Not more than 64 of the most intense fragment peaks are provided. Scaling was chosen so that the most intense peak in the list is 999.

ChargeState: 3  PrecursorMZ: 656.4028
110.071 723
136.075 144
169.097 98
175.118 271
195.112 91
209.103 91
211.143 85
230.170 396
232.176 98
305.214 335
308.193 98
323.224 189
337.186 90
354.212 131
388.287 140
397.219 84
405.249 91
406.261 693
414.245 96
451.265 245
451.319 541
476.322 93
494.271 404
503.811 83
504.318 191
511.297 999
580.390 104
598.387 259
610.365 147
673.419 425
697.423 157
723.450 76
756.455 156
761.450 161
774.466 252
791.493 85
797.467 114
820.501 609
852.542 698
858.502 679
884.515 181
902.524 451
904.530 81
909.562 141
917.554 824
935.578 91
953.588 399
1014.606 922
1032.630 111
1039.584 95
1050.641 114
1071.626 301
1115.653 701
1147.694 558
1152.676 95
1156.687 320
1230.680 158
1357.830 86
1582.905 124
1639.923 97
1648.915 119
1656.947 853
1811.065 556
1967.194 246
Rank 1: [TMTpro]-K[TMTpro]DTPPPLVPPAAR, confident
Chemical formula: C78[13C]14H153N19[15N]4O23
Calculated monoisotopic mass: 1966.1861 Da
Intensity explained: 48%
Observed mass: 1966.187 Da
Residues whose order the peaks leave open: P10-A12
Identified fragments: int. PA = 169.097 | y1+ = 175.118 | int. PP = 195.112 | int. PL = 211.143 | cleaved tag = 305.214 | int. PPL = 308.193 | int. PPAA = 337.186 | y4-NH3+ = 397.219 | int. PPPL = 405.249 | y4+ = 414.245 | y5-NH3+ = 494.271 | int. PPPLV = 504.318 | y5+ = 511.297 | y6+ = 610.365 | y7+ = 723.450 | y8+ = 820.501 | b2+ = 852.542 | y9+ = 917.554 | b3-H2O+ = 935.578 | b3+ = 953.588 | y10+ = 1014.606 | b4-H2O+ = 1032.630 | b4+ = 1050.641 | y11+ = 1115.653 | b5+ = 1147.694 | y12+ = 1230.680 | b7+ = 1357.830 | p+ = 1967.194

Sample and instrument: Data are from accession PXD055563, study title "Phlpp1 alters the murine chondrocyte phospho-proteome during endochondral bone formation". The sample was taken from Mus musculus. Sample details: material: chondrocytes; extract: total protein (unenriched); fraction: 12. For digestion, trypsin was used. These spectra were measured on Orbitrap Fusion Lumos.